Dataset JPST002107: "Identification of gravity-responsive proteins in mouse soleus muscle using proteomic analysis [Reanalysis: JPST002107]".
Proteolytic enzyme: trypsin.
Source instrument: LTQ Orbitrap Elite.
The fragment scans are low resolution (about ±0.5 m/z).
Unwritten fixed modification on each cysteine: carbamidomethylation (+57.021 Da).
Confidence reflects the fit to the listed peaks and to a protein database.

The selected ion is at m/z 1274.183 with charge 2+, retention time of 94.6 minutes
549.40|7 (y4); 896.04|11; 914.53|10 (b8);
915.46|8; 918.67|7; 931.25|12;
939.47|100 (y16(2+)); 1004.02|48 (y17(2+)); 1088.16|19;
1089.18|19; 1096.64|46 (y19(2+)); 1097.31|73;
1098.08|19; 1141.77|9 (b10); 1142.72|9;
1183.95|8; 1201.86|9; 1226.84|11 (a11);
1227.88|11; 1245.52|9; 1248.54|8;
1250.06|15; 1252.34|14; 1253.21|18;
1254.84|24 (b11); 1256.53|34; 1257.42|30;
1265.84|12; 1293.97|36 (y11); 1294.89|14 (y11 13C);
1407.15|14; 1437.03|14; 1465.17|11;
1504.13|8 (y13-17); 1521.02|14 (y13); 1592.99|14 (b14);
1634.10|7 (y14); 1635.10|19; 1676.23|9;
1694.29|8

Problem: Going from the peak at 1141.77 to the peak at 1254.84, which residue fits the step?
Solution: Difference 113.07, in line with leucine or isoleucine (L/I) (residue mass 113.08).

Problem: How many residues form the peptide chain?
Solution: 22 residues in total.

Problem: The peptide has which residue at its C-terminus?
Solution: R = arginine.

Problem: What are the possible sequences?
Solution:
- LLEGEESRINLPIQTFSALNFR (99%)